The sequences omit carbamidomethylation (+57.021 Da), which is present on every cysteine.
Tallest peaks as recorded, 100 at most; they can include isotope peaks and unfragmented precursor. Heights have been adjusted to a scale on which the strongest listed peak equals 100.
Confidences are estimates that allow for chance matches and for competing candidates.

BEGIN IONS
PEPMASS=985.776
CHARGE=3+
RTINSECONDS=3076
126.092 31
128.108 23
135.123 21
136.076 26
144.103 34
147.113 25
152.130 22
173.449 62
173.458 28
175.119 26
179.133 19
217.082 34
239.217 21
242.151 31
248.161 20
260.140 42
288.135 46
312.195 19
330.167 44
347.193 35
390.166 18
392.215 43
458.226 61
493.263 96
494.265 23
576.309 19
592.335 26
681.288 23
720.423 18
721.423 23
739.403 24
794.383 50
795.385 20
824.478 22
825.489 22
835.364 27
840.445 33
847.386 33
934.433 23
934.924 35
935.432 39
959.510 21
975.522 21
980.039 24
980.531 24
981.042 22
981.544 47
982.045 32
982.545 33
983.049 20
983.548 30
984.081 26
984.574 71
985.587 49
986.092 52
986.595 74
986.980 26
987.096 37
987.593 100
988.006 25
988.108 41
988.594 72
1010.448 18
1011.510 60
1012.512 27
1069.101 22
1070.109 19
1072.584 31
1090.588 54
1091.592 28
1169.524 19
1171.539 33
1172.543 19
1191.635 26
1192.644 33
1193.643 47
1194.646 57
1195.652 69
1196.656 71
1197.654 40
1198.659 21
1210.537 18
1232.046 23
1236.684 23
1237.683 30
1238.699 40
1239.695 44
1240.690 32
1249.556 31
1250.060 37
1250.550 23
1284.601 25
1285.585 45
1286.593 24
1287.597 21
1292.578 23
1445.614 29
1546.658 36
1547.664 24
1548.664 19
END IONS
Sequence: TDIQPEYYQATVTCNCGNTFVTGSTK, probability 99%
Modifications: only the fixed ones | Monoisotopic mass: 2954.3062 Da | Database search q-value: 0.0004 | Neutral mass: 2954.306 Da | Stretches of unproven order: T1-D2, P5-Y7, Q9-V12, G17-N18, G23-S24
Identified fragments: 493.263: y5 | 458.226: b4 | 1011.510: y10 | 1285.585: y12 | 330.167: b3 | 392.215: y4 | 1250.060: y22++ isotope | 1546.658: y14 | 217.082: b2 | 847.386: b7 | 1171.539: y11 | 840.445: y8 | 1249.556: y22++ | 1445.614: y13 | 1012.512: y10 isotope | 136.076: immonium Y | 592.335: y6 | 147.113: y1 | 1547.664: y14 isotope | 1286.593: y12 isotope | 739.403: y7 | 494.265: y5 isotope | 681.288: internal PEYYQ | 1292.578: b11-H2O | 1287.597: y12 2nd isotope | 248.161: y2 | 1548.664: y14 2nd isotope | 1172.543: y11 isotope | 390.166: internal PEY | 1010.448: b8

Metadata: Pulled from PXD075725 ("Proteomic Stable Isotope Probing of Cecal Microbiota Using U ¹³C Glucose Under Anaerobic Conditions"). The sample: organism: mouse cecal microbiota; treatment: 100% U-13C glucose labelling; medium: deoxygenated M9 medium with 0.3 g/L sodium thioglycolate; setting: anaerobic incubation. Protease used: trypsin. For these measurements the instrument was Orbitrap Fusion Lumos and fragmentation was done by HCD.